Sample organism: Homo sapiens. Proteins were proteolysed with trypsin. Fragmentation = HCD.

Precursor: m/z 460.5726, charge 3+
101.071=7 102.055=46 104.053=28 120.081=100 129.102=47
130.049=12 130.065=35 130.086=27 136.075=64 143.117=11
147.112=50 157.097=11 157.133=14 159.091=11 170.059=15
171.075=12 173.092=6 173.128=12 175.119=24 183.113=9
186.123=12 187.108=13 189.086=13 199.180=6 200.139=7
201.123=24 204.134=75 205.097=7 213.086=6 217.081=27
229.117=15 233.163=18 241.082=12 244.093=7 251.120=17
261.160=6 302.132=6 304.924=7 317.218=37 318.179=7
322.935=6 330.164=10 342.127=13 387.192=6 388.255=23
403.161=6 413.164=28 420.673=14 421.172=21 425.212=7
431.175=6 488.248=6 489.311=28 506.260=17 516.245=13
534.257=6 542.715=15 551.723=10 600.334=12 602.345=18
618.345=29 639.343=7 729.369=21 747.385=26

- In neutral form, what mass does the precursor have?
  1378.696 Da, calculated as (m/z − 1.00728) × 3.

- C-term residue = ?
  K = lysine.

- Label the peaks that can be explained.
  [(147.112, "y1"), (204.134, "y2"), (317.218, "y3"), (388.255, "y4"), (618.345, "y6"), (747.385, "y7"), (217.081, "b2"), (330.164, "b3"), (534.257, "b5"), (129.102, "y1-H2O"), (130.086, "y1-NH3"), (186.123, "y2-H2O"), (187.108, "y2-NH3"), (600.334, "y6-H2O"), (729.369, "y7-H2O"), (516.245, "b5-H2O"), (189.086, "a2"), (506.260, "a5"), (157.097, "internal-GV"), (173.092, "internal-TA"), (201.123, "internal-DI-CO"), (205.097, "internal-FG"), (229.117, "internal-DI"), (233.163, "internal-IF-CO"), (261.160, "internal-IF"), (302.132, "internal-ETA"), (318.179, "internal-IFG"), (431.175, "internal-EETA"), (102.055, "imm(E)"), (120.081, "imm(F)")]

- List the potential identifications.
  TDIFGVEETAIGK
Conf.: 0.99

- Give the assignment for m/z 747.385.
  The peak at m/z 747.385 is y7: the last 7 residues (EETAIGK), charge 1+.

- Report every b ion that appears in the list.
  b2, b3 and b5.

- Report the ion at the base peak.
  At m/z 120.081 the ion is imm(F), which denotes the immonium ion of phenylalanine.